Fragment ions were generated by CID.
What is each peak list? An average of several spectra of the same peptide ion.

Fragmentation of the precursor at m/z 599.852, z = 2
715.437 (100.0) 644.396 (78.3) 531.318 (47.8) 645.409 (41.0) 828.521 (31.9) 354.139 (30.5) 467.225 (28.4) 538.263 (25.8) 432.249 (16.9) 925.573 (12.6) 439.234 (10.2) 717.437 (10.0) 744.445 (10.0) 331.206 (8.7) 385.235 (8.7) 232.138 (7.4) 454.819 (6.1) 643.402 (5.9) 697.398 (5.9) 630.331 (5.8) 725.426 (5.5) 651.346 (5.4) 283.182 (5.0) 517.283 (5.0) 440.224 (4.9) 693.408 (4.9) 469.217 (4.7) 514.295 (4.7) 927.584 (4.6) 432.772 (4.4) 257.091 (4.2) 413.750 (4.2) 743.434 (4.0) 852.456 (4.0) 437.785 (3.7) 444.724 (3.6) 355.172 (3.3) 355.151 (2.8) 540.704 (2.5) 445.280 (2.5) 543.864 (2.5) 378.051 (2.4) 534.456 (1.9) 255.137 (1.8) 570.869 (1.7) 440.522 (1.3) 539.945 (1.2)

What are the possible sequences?
C[Carbamidomethyl]LPLALVTVGR (confidence 99%)

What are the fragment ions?
232.14 y2+ +GR
331.21 y3+ +V
432.25 y4+ +T
531.32 y5+ +V
644.40 y6+ +L
715.44 y7+ +A
828.52 y8+ +L
925.57 y9+ +P
514.30 y5-NH3+
385.24 internal ALVT
645.41 y6+ iso1

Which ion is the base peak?
Ion y7+ is the peak at m/z 715.437: the last 7 residues (ALVTVGR), charge 1+.

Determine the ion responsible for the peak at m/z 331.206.
You are looking at y3+ at m/z 331.206, which corresponds to the last 3 residues (VGR), charge 1+.

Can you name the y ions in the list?
y2, y3, y4, y5, y6, y7, y8 and y9.